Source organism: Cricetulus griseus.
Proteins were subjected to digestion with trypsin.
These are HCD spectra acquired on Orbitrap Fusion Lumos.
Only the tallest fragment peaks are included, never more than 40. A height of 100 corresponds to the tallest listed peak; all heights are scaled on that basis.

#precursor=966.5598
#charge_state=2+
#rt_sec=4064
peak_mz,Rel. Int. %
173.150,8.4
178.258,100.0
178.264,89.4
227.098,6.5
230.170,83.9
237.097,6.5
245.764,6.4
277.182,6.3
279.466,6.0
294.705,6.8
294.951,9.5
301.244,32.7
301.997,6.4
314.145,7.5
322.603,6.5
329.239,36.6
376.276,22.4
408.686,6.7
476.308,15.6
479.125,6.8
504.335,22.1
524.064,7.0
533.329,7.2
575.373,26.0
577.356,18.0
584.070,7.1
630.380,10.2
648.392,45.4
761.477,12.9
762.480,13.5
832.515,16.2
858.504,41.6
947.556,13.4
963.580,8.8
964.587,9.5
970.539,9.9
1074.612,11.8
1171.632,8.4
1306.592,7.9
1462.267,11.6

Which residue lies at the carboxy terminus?
The residue is lysine (K).

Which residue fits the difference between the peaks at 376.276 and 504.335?
Taking the difference yields 128.059, in agreement with glutamine (Q), residue mass 128.059.

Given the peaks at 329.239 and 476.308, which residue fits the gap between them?
The gap is 147.069, which matches phenylalanine (F), residue mass 147.068.

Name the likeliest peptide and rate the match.
(+229.16)-VFTAIANQPWAQK(+229.16) (high, 99%)

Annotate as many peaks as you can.
230.170 = cleaved tag, 301.244 = a1, 314.145 = int ANQ, 329.239 = b1, 376.276 = y1, 476.308 = b2, 504.335 = y2, 575.373 = y3, 577.356 = b3, 630.380 = b4-H2O, 648.392 = b4, 761.477 = b5, 832.515 = b6, 858.504 = y5, 1074.612 = b8